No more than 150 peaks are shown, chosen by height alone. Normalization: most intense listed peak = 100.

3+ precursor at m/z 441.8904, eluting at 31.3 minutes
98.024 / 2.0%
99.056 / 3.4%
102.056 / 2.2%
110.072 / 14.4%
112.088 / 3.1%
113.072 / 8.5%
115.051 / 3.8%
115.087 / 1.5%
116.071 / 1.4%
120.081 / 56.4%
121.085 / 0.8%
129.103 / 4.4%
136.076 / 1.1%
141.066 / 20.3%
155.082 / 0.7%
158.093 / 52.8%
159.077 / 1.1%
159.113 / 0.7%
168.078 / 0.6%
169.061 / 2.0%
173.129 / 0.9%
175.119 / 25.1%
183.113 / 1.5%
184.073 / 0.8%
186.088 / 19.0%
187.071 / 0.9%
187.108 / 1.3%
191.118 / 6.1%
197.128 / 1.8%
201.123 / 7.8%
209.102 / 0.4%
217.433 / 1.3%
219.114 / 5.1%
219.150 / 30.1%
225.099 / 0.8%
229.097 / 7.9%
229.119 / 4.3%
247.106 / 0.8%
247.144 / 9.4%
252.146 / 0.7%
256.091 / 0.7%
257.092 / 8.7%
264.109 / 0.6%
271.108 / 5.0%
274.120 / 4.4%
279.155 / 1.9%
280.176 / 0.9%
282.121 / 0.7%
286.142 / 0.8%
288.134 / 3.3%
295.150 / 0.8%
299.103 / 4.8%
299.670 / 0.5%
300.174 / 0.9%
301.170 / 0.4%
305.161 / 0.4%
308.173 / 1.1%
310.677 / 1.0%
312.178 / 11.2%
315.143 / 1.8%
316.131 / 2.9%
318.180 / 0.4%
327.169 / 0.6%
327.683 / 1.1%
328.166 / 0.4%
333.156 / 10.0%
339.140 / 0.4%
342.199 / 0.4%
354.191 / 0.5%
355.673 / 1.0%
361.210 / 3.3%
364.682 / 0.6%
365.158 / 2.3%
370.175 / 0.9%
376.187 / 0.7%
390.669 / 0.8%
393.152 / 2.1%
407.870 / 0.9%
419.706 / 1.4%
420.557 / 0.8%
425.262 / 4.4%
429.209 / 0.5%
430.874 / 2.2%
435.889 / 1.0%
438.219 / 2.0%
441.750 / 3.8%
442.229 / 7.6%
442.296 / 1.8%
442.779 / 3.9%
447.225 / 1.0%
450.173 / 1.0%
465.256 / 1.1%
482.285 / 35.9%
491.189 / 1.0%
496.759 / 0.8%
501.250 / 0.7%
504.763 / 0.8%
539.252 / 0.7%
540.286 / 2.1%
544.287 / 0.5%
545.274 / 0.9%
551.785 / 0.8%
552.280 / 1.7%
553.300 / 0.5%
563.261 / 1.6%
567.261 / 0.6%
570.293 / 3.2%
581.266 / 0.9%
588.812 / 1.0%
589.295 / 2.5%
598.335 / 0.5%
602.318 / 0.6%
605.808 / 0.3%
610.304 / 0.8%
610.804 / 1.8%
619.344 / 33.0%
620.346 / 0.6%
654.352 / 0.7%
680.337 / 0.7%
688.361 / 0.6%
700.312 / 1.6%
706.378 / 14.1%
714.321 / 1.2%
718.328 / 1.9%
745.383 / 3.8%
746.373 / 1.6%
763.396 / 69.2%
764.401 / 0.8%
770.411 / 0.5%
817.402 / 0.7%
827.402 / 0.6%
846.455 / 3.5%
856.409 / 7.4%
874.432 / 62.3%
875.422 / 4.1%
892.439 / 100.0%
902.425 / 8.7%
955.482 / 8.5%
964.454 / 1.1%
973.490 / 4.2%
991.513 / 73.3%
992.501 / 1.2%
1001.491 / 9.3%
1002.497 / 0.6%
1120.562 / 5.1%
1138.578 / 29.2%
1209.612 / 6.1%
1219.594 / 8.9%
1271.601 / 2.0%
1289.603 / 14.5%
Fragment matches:
  175.119 y1
  312.178 y2
  425.262 y3
  482.285 y4
  619.344 y5
  706.378 y6
  763.396 y7
  892.439 y8
  991.513 y9
  1138.578 y10
  1209.612 y11
  186.088 b2
  333.156 b3
  295.150 y2-NH3
  465.256 y4-NH3
  602.318 y5-NH3
  688.361 y6-H2O
  745.383 y7-H2O
  746.373 y7-NH3
  874.432 y8-H2O
  875.422 y8-NH3
  973.490 y9-H2O
  1120.562 y10-H2O
  168.078 b2-H2O
  169.061 b2-NH3
  315.143 b3-H2O
  316.131 b3-NH3
  158.093 a2
  305.161 a3
  435.889 precursor-H2O³⁺
  159.077 internal-EG-CO
  187.071 internal-EG
  191.118 internal-AF-CO
  201.123 internal-VE-CO
  219.114 internal-AF
  219.150 internal-FV-CO
  225.099 internal-SH
  229.119 internal-VE
  247.144 internal-FV
  264.109 internal-GSH-H2O
  282.121 internal-GSH
  286.142 internal-VEG
  308.173 internal-HGI
  318.180 internal-AFV
  339.140 internal-GSHG
  376.187 internal-FVE
  447.225 internal-AFVE
  102.056 immonium E
  110.072 immonium H
  112.088 immonium R-NH3
  120.081 immonium F
  121.085 immonium F isotope
  620.346 y5 isotope
  764.401 y7 isotope
Interpretation: NAFVEGSHGIHR
P(correct): 0.99
Could also be: none in contention
Modified residues: none; Monoisotopic mass: 1322.6480 Da; Mass error: +1.0 ppm; Cleavages seen: 11 of 11; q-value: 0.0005; Protein: AP-2 complex subunit beta (AP2B1, P63010); Position in protein: 579-590; Species: Homo sapiens; Neutral mass: 1322.649 Da; Order not shown by the fragments: none

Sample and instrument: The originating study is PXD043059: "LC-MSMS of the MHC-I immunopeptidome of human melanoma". The sample analysed here came from Homo sapiens. Sample conditions: extract: MHC class I immunoprecipitated peptides. The peptides under study were measured in the absence of a protease digestion step. The mass spectrometer was orbitrap.